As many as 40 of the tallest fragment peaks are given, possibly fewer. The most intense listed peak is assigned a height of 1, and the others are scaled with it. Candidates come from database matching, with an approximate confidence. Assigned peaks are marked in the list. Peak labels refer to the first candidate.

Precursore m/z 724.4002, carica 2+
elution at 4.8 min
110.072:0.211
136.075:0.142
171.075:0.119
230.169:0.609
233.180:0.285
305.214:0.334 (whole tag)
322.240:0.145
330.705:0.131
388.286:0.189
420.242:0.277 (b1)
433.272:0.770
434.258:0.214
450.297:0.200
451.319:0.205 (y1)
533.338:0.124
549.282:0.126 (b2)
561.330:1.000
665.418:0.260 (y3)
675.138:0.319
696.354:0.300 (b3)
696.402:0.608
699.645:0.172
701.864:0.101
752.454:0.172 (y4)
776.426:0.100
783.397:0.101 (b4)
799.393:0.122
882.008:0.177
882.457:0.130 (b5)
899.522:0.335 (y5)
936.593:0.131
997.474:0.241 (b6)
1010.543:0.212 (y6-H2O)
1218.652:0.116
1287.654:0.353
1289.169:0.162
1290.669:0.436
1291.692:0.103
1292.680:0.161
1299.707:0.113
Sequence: [+304.2071]-DEFSVDK[+304.2071]
ID confidence: 0.99
Chemical formula: C52[13C]14H104N10[15N]4O21; Calculated mass: 1446.7852 Da; Mass error: +0.5 ppm; Explained intensity: 27%; Bonds covered: 6 of 6; Organism: Homo sapiens; Neutral mass: 1446.786 Da; Order not shown by the fragments: none

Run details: Derived from Homo sapiens. The sample: run type: fraction series; material: spinal cord tissue; extract: high-pH reversed-phase peptide fraction; fraction: 55. Cleavage enzyme: trypsin. The fragmentation method was HCD, and the measurements were made on Orbitrap Astral.